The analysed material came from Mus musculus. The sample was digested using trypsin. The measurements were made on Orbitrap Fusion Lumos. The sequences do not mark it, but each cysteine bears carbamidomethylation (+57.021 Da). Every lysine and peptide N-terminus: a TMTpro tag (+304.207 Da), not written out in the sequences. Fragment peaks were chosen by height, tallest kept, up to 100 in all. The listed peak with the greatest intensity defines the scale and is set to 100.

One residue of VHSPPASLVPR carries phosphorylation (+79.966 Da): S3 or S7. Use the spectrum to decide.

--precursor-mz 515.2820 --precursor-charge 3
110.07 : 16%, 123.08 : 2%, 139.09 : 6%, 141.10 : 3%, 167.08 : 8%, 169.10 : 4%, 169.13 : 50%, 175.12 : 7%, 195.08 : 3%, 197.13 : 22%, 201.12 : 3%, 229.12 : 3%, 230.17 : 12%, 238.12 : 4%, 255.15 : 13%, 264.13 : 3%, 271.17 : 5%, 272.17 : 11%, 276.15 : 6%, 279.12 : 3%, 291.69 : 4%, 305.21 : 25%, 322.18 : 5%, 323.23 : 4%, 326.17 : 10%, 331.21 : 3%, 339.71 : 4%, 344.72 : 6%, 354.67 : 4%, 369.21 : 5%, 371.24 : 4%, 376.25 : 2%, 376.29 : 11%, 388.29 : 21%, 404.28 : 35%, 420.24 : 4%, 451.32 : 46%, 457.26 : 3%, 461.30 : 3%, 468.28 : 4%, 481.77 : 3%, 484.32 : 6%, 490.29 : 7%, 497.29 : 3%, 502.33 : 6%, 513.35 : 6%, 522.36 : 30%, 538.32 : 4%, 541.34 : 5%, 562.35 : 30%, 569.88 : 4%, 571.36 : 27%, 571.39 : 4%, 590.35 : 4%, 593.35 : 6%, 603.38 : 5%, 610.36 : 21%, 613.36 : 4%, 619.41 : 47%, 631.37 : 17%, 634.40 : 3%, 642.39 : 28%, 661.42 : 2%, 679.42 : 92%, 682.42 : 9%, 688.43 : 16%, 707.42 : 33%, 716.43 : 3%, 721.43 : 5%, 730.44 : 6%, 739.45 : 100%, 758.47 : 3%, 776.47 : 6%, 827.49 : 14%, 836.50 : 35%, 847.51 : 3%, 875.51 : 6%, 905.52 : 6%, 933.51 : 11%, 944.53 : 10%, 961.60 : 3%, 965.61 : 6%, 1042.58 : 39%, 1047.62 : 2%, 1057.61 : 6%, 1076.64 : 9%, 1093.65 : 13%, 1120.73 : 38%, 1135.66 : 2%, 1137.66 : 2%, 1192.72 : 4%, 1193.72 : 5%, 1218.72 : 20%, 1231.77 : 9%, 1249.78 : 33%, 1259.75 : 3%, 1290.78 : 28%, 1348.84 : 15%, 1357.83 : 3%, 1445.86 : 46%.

y6 at 642.39, y7 at 739.45 and y8 at 836.50 can be matched with the modification on S3, but not with it on S7. Result: site S3, VHS(ph)PPASLVPR.

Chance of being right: 0.99
Interpreted peaks: 110.07 -> immonium H, 175.12 -> y1, 255.15 -> y2-NH3, 271.17 -> b2++, 272.17 -> y2, 305.21 -> tag ion, 354.67 -> b3++, 369.21 -> internal-PASL, 371.24 -> y3, 376.29 -> a1, 404.28 -> b1, 468.28 -> internal-PASLV, 481.77 -> b7-H3PO4++, 484.32 -> y4, 513.35 -> a2, 538.32 -> b8-H3PO4++, 541.34 -> b2, 571.36 -> y5, 610.36 -> b3-H3PO4, 642.39 -> y6, 707.42 -> b4-H3PO4, 721.43 -> y7-H2O, 739.45 -> y7, 836.50 -> y8, 875.51 -> b6-H3PO4, 905.52 -> y9-H3PO4, 1042.58 -> y10-H3PO4